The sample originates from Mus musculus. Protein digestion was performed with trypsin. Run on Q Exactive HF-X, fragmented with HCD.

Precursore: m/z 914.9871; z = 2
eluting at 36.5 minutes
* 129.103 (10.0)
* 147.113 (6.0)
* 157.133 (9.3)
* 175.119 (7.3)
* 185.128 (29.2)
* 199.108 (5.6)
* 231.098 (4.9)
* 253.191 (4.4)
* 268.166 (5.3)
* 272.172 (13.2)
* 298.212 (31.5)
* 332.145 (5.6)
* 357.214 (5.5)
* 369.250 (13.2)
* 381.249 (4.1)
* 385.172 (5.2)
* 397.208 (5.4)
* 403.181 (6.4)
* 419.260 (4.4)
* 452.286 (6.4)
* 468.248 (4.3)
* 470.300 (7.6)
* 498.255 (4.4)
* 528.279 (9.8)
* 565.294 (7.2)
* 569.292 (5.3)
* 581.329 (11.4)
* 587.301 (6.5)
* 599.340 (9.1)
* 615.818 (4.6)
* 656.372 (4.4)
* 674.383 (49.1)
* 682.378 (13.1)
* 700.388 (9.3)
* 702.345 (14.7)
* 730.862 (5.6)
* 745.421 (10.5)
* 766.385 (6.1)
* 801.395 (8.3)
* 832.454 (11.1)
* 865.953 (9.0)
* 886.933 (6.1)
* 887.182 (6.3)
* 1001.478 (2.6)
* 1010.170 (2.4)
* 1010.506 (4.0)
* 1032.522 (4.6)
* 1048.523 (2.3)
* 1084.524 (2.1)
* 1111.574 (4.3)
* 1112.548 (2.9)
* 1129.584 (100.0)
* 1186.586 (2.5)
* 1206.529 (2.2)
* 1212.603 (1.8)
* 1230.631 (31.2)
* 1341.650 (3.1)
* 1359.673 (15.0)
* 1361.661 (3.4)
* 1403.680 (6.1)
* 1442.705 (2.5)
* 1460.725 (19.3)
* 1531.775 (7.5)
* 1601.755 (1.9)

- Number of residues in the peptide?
  It has 19 residues.

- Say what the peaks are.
  147.11 (y1), 419.26 (y4), 674.38 (y7), 745.42 (y8), 832.45 (y9), 1129.58 (y12), 565.29 (y12++), 1230.63 (y13), 615.82 (y13++), 1359.67 (y14), 1460.73 (y15), 730.86 (y15++), 766.39 (y16++), 185.13 (b2), 298.21 (b3), 369.25 (b4), 470.30 (b5), 599.34 (b6), 700.39 (b7), 129.10 (y1-H2O), 656.37 (y7-H2O), 1111.57 (y12-H2O), 1112.55 (y12-NH3), 1442.71 (y15-H2O), 452.29 (b5-H2O), 581.33 (b6-H2O), 682.38 (b7-H2O), 157.13 (a2), 199.11 (int TP), 231.10 (int TE), 332.15 (int TET), 385.17 (int PEAS), 403.18 (int ATET), 528.28 (int PGTSGK)

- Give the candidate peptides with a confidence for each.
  {"ALLATETPEASAPGTSGKK": 0.99}

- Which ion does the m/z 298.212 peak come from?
  m/z 298.212 represents b3, namely the first 3 residues (ALL), charge 1+.